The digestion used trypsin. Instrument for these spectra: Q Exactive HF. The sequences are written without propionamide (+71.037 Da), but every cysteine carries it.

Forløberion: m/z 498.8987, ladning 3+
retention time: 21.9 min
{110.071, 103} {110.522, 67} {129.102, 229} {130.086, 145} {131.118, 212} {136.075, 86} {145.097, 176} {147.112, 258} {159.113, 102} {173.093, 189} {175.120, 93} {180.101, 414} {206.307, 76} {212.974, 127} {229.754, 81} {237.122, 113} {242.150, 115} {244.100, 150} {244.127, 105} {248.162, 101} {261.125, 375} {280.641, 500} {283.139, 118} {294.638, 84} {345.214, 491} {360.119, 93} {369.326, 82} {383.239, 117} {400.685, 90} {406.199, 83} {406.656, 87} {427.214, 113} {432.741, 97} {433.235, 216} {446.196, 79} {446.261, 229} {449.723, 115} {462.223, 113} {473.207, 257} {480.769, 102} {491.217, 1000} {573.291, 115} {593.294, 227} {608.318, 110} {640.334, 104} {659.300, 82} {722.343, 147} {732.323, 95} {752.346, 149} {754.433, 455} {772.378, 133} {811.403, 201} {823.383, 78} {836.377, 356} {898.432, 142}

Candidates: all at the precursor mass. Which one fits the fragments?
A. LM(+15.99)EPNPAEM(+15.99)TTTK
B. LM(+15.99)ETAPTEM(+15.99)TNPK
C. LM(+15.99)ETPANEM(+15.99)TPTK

C, i.e. LM(+15.99)ETPANEM(+15.99)TPTK. Count the b and y ions that match: 3 for A, 5 for B and 10 for C.

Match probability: 0.99
Explained peaks:
- 491.22: b4
- 345.21: y3
- 261.13: b2
- 836.38: y7
- 147.11: y1
- 473.21: b4-H2O
- 446.26: y4
- 129.10: y1-H2O
- 593.29: y5
- 722.34: y6
- 130.09: y1-NH3
- 772.38: y7-CH4SO
- 283.14: PAN internal
- 248.16: y2
- 659.30: b6